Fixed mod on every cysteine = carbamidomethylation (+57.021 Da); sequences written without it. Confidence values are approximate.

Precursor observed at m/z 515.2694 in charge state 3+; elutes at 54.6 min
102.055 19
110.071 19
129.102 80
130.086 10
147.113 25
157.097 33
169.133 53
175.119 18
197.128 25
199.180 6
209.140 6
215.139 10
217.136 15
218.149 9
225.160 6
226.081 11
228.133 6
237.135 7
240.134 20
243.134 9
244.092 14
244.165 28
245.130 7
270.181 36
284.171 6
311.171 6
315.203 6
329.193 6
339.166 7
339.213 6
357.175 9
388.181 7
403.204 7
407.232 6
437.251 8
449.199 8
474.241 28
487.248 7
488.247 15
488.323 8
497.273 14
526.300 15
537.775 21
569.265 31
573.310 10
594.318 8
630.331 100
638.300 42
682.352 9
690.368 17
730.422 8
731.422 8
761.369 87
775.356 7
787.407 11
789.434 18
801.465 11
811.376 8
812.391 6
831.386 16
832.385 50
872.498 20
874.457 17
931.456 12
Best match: ENLIVSLHPHNDR
Reliability: near certain
Modifications: none; Calculated mass: 1542.7903 Da; Precursor mass error: -2.5 ppm; Explained intensity: 17%; Cleavages seen: 7 of 12; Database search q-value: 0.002
Ion assignments: 638.300 (y5), 537.775 (y9²⁺), 110.071 (imm(H)), 102.055 (a1), 175.119 (y1), 488.247 (y8²⁺), 244.092 (b2), 226.081 (b2-H2O), 357.175 (b3), 594.318 (y10²⁺), 775.356 (y6), 339.166 (b3-H2O), 388.181 (y6²⁺)
Another precursor seems to contribute: GVIMGVANNR, charge 2, m/z 515.78; its peaks: 157.097 (b2), 270.181 (b3), 403.204 (y3), 474.241 (y4), 573.310 (y5), 630.331 (y6), 761.369 (y7), 874.457 (y8)

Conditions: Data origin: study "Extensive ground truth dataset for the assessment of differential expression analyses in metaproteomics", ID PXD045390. Proteolysis: trypsin. Acquired on Orbitrap Exploris 480 with HCD.